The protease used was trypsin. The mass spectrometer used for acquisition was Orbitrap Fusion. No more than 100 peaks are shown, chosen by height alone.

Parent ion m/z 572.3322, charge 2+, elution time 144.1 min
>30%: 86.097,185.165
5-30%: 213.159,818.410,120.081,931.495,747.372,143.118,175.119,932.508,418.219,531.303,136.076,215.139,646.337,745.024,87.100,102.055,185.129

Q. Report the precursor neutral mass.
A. By the relation M = (m/z − 1.00728) × 2, M is 1142.650 Da.

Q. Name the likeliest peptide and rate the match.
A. VLIATDIWGR
Probability correct: 90%
Also possible: VLIATDLWGR 10%
The I/L forms fit the peaks equally well.

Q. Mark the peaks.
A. 175.119 y1, 418.219 y3, 531.303 y4, 646.337 y5, 747.372 y6, 818.410 y7, 931.495 y8, 213.159 b2, 185.165 a2, 185.129 int(IA), 86.097 imm L/I, 87.100 imm L/I M+1

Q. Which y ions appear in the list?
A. y1, y3, y4, y5, y6, y7 and y8.

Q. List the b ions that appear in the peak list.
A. b2.

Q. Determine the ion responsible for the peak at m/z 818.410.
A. The annotation at m/z 818.410 is y7, which stands for the last 7 residues (ATDIWGR), charge 1+.

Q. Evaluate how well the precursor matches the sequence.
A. Error in ppm: +4.4 (calculated m/z 572.3297).